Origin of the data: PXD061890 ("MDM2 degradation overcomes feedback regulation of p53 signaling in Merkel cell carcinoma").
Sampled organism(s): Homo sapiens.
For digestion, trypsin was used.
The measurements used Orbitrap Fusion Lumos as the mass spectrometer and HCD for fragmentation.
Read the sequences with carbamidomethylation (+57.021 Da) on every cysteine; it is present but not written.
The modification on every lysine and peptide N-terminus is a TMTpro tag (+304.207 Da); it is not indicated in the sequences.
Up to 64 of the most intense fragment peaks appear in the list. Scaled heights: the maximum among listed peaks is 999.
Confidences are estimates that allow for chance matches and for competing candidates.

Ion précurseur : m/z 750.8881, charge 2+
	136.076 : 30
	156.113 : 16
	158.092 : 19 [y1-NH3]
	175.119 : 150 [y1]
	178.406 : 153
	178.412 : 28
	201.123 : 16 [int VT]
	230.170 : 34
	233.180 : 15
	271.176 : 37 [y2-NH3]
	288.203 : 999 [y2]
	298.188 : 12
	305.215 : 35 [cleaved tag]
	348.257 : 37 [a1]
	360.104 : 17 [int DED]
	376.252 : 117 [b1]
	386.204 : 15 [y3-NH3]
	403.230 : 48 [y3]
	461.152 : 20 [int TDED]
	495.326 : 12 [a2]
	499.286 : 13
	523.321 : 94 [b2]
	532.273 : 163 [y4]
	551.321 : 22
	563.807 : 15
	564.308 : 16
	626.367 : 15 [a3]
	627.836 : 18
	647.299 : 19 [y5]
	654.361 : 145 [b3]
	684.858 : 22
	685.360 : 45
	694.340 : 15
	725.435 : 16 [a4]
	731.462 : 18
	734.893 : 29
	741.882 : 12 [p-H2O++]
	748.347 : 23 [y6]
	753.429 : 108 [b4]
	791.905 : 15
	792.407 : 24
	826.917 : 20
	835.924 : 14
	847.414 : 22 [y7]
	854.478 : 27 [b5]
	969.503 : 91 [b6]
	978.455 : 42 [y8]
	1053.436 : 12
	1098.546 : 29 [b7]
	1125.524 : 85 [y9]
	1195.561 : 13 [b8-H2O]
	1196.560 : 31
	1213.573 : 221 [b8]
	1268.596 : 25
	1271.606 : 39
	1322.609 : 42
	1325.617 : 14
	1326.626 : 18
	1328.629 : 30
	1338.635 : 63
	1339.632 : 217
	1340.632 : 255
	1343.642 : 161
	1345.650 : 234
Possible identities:
- AFMVTDEDIR: 0.99
Modifications: only the fixed ones | Chemical formula: C59[13C]7H106N14[15N]2O21S | Calculated mass: 1499.7615 Da | Mass error: +0.1 ppm | Backbone bonds with an ion: 9 of 9 | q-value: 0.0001 | Organism: Homo sapiens | Stretches of unproven order: none